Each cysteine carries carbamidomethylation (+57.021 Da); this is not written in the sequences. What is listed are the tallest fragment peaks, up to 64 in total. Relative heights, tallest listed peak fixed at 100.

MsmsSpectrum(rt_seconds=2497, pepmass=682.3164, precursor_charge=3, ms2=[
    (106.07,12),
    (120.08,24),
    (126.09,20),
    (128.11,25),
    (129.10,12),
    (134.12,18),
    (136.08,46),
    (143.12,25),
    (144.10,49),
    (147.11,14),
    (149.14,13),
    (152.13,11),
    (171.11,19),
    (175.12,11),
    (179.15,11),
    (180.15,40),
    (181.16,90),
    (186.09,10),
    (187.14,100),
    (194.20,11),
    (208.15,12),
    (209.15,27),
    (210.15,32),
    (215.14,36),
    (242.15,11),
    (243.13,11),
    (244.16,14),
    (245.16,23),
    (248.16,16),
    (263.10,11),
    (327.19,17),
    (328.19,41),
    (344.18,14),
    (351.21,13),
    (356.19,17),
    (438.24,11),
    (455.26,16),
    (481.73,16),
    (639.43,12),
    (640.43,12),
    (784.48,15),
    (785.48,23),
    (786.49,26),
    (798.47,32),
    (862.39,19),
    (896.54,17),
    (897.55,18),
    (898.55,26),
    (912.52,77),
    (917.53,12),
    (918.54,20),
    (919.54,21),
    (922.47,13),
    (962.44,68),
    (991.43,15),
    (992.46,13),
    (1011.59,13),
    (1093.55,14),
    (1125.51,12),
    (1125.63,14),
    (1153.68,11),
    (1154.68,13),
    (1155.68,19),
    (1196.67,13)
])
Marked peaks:
- 187.14: a2
- 962.44: y8
- 136.08: imm Y
- 215.14: b2
- 481.73: y8 2+
- 248.16: y2
- 147.11: y1
- 344.18: b3
- 129.10: y1-H2O
- 1125.51: y9
Top hit: TIEITCTTYPYADMHTK
Confidence: 0.90
Modifications: only the fixed ones; Calculated mass: 2043.9282 Da; Share of listed intensity explained: 23%; Measured neutral mass: 2043.927 Da; Order not fixed by the main ion series: T1-I2, I4-T8, P10-H15

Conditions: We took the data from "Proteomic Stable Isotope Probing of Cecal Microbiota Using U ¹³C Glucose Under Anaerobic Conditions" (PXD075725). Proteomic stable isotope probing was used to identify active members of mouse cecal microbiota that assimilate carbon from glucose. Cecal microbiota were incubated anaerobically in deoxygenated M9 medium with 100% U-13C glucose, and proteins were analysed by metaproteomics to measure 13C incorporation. Conditions of this sample: organism: mouse cecal microbiota; treatment: 100% U-13C glucose labelling; medium: deoxygenated M9 medium with 0.3 g/L sodium thioglycolate; setting: anaerobic incubation. Digested with trypsin. The measurements used Orbitrap Fusion Lumos as the mass spectrometer and HCD for fragmentation.